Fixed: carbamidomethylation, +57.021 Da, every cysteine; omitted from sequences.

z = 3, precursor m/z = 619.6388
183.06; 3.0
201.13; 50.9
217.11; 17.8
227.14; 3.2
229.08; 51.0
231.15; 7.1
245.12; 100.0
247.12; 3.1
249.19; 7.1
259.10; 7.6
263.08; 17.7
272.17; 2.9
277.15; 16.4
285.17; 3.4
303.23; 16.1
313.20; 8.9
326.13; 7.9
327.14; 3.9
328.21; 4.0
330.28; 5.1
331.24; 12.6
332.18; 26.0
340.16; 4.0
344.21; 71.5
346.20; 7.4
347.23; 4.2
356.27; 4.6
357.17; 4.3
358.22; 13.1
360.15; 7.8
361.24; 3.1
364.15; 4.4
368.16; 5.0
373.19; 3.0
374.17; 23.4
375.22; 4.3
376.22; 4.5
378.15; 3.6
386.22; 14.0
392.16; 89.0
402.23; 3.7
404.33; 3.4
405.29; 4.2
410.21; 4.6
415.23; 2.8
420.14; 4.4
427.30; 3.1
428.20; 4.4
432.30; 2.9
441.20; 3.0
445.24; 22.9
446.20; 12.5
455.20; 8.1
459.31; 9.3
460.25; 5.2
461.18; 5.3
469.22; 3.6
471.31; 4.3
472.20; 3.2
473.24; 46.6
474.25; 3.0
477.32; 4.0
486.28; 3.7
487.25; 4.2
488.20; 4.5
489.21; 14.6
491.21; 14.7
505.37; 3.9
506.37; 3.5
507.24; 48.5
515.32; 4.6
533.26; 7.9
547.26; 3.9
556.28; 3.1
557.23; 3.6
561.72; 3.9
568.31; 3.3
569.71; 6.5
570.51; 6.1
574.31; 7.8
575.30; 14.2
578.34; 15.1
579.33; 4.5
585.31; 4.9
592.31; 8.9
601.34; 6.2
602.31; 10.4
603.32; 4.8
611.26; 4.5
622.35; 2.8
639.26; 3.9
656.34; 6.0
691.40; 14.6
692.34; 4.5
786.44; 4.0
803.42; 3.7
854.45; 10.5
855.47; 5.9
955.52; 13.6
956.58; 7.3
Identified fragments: {"404.33": "y4", "491.21": "y5", "578.34": "y6", "691.40": "y7", "854.45": "y8", "955.52": "y9", "601.34": "y11(2+)", "229.08": "b2", "344.21": "b3", "415.23": "b4", "486.28": "b5", "585.31": "b6", "656.34": "b7", "803.42": "b8", "386.22": "y4-H2O", "473.24": "y5-H2O", "592.31": "y11-H2O(2+)", "326.13": "b3-H2O", "568.31": "b6-NH3", "639.26": "b7-NH3", "201.13": "a2", "579.33": "y6 isotope", "692.34": "y7 isotope", "855.47": "y8 isotope", "956.58": "y9 isotope"}
Interpretation: NNDAAVAFVTYLSSDAAK
Reliability: firm
Other candidates: none close
Modifications: none | Formula: C81H125N21O29 | Calculated mass: 1855.8952 Da | Explained intensity: 34% | Observed mass: 1855.895 Da | Stretches of unproven order: D15-K18

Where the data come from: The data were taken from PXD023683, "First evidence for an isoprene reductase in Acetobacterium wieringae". Proteolysis was carried out with trypsin. The measurements used Orbitrap Fusion Lumos as the mass spectrometer and HCD for fragmentation. Fragment m/z values are accurate only to about 0.5.